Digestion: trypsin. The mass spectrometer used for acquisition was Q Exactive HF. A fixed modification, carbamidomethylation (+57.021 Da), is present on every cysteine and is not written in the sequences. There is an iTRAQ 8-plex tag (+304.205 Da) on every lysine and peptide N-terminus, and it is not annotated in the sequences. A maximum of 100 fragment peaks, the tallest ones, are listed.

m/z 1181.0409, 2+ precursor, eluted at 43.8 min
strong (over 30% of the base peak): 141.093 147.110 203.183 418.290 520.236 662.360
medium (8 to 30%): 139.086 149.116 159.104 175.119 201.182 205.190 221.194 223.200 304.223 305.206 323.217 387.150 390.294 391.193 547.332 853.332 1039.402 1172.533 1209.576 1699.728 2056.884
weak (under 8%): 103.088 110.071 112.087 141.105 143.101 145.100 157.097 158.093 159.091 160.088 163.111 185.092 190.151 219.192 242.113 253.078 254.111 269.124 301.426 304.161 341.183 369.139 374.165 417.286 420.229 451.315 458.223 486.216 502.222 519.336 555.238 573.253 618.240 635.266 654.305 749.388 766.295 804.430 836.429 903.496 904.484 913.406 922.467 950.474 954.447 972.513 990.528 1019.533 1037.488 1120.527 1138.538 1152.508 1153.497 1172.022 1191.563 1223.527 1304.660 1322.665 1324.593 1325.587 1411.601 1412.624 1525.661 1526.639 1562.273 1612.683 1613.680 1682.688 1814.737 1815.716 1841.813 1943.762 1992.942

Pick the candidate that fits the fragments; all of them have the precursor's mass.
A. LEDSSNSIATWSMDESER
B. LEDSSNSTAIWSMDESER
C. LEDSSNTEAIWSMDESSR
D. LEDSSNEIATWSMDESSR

Answer: B

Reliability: 99%
Fragment ions: 175.12 y1 +R; 304.16 y2 +E; 391.19 y3 +S; 520.24 y4 +E; 635.27 y5 +D; 766.30 y6 +M; 853.33 y7 +S; 1039.40 y8 +W; 1152.51 y9 +I; 1223.53 y10 +A; 1324.59 y11 +T; 1411.60 y12 +S; 1525.66 y13 +N; 1612.68 y14 +S; 1699.73 y15 +S; 1814.74 y16 +D; 1943.76 y17 +E; 418.29 b1 +L; 547.33 b2 +E; 662.36 b3 +D; 749.39 b4 +S; 836.43 b5 +S; 950.47 b6 +N; 1037.49 b7 +S; 1138.54 b8 +T; 1209.58 b9 +A; 1322.67 b10 +I; 1841.81 b14; 158.09 y1-NH3; 374.17 y3-NH3; 502.22 y4-H2O; 618.24 y5-NH3; 1682.69 y15-NH3; 1120.53 b8-H2O; 1191.56 b9-H2O; 1304.66 b10-H2O; 390.29 a1; 519.34 a2; 922.47 a6; 1172.02 parent-H2O++; 1172.53 parent-NH3++; 112.09 Imm-R-NH3; 159.09 Imm-W; 1325.59 y11 M+1; 1613.68 y14 M+1